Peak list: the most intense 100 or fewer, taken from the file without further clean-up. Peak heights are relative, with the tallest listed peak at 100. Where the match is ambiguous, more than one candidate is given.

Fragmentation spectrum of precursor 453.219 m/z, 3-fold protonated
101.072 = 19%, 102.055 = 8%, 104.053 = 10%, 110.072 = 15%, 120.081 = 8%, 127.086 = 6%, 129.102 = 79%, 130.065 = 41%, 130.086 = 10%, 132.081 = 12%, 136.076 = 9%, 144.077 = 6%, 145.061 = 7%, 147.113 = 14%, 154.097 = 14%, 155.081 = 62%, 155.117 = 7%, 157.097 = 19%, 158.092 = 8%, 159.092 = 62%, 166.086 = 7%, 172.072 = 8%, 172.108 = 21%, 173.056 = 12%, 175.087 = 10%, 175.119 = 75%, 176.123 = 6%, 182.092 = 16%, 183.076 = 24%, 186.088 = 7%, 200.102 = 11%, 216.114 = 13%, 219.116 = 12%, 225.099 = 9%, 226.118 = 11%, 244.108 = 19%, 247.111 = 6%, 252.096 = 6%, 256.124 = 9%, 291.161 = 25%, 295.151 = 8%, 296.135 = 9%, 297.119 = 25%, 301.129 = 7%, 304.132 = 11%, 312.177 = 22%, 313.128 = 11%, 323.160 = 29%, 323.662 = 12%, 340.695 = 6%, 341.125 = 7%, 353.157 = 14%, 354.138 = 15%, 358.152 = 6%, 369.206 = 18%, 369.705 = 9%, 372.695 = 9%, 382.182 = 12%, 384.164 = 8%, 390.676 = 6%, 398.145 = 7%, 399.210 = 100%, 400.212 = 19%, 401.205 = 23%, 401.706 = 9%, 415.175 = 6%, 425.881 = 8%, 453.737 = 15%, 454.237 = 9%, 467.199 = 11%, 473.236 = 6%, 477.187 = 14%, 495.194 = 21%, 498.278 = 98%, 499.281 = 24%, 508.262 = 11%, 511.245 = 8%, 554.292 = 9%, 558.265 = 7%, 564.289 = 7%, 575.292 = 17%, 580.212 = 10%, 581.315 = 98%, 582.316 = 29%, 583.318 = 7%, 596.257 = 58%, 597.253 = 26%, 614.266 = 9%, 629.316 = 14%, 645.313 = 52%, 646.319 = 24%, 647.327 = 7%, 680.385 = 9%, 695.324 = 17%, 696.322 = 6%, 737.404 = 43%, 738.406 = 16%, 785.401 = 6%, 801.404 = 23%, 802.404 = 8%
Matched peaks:
mz,ion
101.072,a1
104.053,immonium M
110.072,immonium H
129.102,int(GV-28)
144.077,int(NG-28)
157.097,int(GV)
158.092,y1-17
159.092,immonium W
172.072,int(NG)
172.108,a2
175.119,y1
176.123,y1 isotope
182.092,b2-18
183.076,b2-17
186.088,int(AN)
200.102,b2
216.114,int(GW-28)
219.116,int(VM[Oxidation]-28)
225.099,int(SH)
244.108,int(GW)
247.111,int(VM[Oxidation])
291.161,y5-64^2
295.151,y2-17
296.135,b3-18
297.119,b3-17
301.129,int(GWG)
304.132,int(GVM[Oxidation])
312.177,y2
323.160,y5^2
323.662,y5^2 isotope
340.695,y6-64^2
353.157,b4-18
354.138,b4-17
358.152,int(NGW)
369.206,y7-64^2
369.705,y7-64^2 isotope
372.695,y6^2
382.182,y3-17
399.210,y3
400.212,y3 isotope
401.205,y7^2
401.706,y7^2 isotope
415.175,int(NGWG)
498.278,y4
499.281,y4 isotope
581.315,y5-64
582.316,y5-64 isotope
583.318,y5-64 2nd isotope
596.257,b6-18
614.266,b6
645.313,y5
646.319,y5 isotope
647.327,y5 2nd isotope
680.385,y6-64
695.324,b7-18
696.322,b7-18 isotope
737.404,y7-64
738.406,y7-64 isotope
801.404,y7
802.404,y7 isotope
Proposed peptides: {"QANGWGVM[Oxidation]VSHR": "firm, 99%"}
Monoisotopic mass: 1356.6357 Da | Bond coverage: 8 of 11

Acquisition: Species sampled: Homo sapiens. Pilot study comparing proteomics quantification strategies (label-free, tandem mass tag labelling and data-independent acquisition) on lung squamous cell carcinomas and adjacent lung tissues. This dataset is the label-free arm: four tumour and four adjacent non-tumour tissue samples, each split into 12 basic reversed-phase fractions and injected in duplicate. Sample conditions: material: lung tissue; clinical group: lung squamous cell carcinoma tumor; method: label-free LC-MS/MS, Q Exactive, basic reversed-phase fractionation; fraction: bRPLC fraction 08. Spectra were acquired by HCD fragmentation.